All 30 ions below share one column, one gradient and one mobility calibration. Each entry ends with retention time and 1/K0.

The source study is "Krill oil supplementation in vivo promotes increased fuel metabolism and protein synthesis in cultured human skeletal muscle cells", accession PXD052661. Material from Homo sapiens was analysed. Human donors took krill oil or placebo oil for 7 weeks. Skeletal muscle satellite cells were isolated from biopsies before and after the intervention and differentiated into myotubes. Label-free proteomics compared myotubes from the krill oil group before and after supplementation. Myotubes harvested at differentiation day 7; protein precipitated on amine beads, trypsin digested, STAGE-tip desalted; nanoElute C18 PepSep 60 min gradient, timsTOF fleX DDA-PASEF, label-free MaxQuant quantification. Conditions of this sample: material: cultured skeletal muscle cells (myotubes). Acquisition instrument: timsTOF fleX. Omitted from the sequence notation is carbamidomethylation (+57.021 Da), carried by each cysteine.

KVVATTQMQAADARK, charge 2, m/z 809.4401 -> 1/K0 0.968, RT 8.2 min
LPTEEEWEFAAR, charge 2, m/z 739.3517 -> 1/K0 0.910, RT 30.7 min
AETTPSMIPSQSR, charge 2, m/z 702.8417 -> 1/K0 0.857, RT 17.2 min
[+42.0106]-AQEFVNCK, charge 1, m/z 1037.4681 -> 1/K0 1.274, RT 21.6 min
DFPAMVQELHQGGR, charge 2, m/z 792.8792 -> 1/K0 0.966, RT 29.0 min
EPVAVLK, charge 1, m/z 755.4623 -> 1/K0 1.145, RT 15.0 min
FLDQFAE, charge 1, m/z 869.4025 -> 1/K0 1.228, RT 32.3 min
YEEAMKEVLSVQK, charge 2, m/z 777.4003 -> 1/K0 0.966, RT 22.2 min
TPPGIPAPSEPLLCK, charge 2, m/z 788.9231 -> 1/K0 0.954, RT 31.4 min
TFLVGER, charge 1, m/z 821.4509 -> 1/K0 1.207, RT 18.2 min
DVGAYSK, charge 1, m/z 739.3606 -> 1/K0 1.121, RT 7.5 min
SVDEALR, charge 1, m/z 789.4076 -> 1/K0 1.179, RT 10.3 min
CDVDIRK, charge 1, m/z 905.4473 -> 1/K0 1.249, RT 7.7 min
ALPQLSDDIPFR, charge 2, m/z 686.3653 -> 1/K0 0.891, RT 38.9 min
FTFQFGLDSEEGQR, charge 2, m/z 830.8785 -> 1/K0 0.943, RT 38.1 min
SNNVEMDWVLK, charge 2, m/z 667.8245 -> 1/K0 0.858, RT 33.0 min
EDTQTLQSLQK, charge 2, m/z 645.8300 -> 1/K0 0.853, RT 15.1 min
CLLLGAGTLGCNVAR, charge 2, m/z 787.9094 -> 1/K0 0.953, RT 33.3 min
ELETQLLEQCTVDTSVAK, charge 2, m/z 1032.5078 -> 1/K0 1.079, RT 32.5 min
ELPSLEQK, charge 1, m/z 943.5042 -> 1/K0 1.271, RT 17.0 min
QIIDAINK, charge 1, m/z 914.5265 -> 1/K0 1.274, RT 17.7 min
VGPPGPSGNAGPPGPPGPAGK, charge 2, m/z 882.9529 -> 1/K0 0.980, RT 17.7 min
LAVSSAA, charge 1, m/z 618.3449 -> 1/K0 1.024, RT 13.4 min
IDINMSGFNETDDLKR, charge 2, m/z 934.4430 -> 1/K0 1.090, RT 29.7 min
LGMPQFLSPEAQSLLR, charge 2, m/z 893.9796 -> 1/K0 1.000, RT 49.0 min
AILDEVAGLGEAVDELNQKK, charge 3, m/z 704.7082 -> 1/K0 0.889, RT 46.8 min
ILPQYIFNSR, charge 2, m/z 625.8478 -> 1/K0 0.861, RT 31.9 min
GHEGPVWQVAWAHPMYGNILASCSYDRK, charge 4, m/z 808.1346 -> 1/K0 0.928, RT 37.7 min
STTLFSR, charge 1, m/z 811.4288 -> 1/K0 1.182, RT 15.3 min
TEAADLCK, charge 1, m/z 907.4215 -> 1/K0 1.250, RT 8.4 min